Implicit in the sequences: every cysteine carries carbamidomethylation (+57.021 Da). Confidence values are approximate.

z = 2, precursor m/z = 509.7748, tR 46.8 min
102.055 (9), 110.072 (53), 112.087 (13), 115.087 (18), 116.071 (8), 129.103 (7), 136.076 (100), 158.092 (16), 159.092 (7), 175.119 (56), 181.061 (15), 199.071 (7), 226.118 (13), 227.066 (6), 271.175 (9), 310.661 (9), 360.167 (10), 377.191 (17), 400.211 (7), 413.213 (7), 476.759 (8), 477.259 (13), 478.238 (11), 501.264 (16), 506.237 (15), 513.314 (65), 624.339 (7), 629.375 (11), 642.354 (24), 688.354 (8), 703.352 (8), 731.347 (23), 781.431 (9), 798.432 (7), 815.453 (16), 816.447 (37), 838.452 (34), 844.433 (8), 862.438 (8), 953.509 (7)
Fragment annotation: 175.119 is y1 +R; 513.314 is y4 +PQL; 642.354 is y5 +E; 377.191 is b3 +YGR; 506.237 is b4 +E; 731.347 is b6 +PQ; 844.433 is b7 +L; 158.092 is y1-NH3; 271.175 is y2-NH3; 624.339 is y5-H2O; 781.431 is y6-NH3; 838.452 is y7-NH3; 360.167 is b3-NH3; 478.238 is a4; 703.352 is a6; 501.264 is precursor-NH3^2+; 226.118 is internal-PQ; 102.055 is immonium E; 112.087 is immonium R-NH3; 136.076 is immonium Y
Interpretation: YGREPQLR (prob. 98%)
Chemical formula: C44H71N15O13; Mass error: -0.5 ppm; Share of listed intensity explained: 64%; Measured neutral mass: 1017.535 Da; Residues whose order the peaks leave open: Y1-R3, P5-Q6

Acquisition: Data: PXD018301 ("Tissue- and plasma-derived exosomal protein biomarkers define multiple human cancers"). Species in the dataset: Homo sapiens and Mus musculus. The sample: material: exosomes from cell culture supernatant; extract: sequential ultracentrifugation, tryptic digest. Proteins were cut into peptides with trypsin. MS2 fragmentation method: HCD.